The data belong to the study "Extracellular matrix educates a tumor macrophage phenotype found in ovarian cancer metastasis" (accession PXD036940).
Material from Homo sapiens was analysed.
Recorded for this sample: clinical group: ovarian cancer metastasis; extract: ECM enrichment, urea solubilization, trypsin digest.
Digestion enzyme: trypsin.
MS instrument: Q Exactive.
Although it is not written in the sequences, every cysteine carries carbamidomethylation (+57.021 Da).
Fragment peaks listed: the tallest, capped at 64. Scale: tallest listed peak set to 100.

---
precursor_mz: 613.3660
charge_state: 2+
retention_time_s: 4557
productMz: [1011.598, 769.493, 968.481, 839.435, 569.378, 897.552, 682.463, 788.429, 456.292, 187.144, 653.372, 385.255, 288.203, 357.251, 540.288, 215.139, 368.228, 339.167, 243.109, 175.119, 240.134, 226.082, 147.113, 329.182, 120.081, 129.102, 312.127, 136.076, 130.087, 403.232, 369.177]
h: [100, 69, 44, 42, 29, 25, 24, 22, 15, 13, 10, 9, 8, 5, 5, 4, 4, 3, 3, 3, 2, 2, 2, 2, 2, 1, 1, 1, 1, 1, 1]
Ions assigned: 175.119 = y1; 288.203 = y2; 385.255 = y3; 456.292 = y4; 569.378 = y5; 682.463 = y6; 769.493 = y7; 897.552 = y8; 1011.598 = y9; 215.139 = b2; 329.182 = b3; 368.228 = y3-NH3; 187.144 = a2; 243.109 = int(NQ)
Peptide call: TINQSLLAPLR (almost certain)
Theoretical neutral mass: 1224.7190 Da
Mass error: -1.3 ppm
Share of listed intensity explained: 68%
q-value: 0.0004
From protein: Keratin, type II cytoskeletal 7 (KRT7, P08729)
Position in protein: 67-77
Measured neutral mass: 1224.717 Da
Peptide ends: one end was not made by the enzyme